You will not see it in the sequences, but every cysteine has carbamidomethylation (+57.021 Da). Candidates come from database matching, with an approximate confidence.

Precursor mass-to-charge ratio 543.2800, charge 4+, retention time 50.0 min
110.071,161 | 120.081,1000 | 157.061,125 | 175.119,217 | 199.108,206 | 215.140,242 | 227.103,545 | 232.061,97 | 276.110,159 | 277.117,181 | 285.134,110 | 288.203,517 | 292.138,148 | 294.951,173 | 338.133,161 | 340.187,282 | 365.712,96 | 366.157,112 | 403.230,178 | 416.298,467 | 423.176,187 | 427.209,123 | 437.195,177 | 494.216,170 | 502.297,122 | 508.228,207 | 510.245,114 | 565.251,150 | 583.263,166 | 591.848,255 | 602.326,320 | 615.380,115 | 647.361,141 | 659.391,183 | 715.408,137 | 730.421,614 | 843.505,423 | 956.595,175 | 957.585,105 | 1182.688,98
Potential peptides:
1. (ac)-GGHFAAFEEPELLAQDIRK [probable, 90%]
PTMs: acetylation on the N-terminus
Precursor mass error: +2.5 ppm
Matched intensity: 67%
Bond coverage: 8 of 18
Source protein: Epoxide hydrolase 1 (EPHX1, P07099)
Protein positions: 429-447
Organism: Homo sapiens
Precursor neutral mass: 2169.091 Da
Residues whose order the peaks leave open: G1-G2, H3-A6, F7-E9, P10-E11, Q15-D16, I17-K19
Assignments:
  110.071 imm(H)
  120.081 imm(F)
  157.061 b2
  199.108 internal EP-CO
  227.103 internal EP
  276.110 b3-H2O
  277.117 internal FE
  285.134 internal HF
  292.138 b6(2+)
  340.187 internal PEL
  365.712 y6(2+)
  416.298 y3
  423.176 b4-H2O
  427.209 internal HFAA
  494.216 b5-H2O
  565.251 b6-H2O
  583.263 b6
  591.848 y10(2+)
  647.361 y11-H2O(2+)
  659.391 y5
  730.421 y6
  843.505 y7
  956.595 y8
  1182.688 y10

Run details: The material is from Homo sapiens. The digest was prepared with trypsin. These are HCD spectra.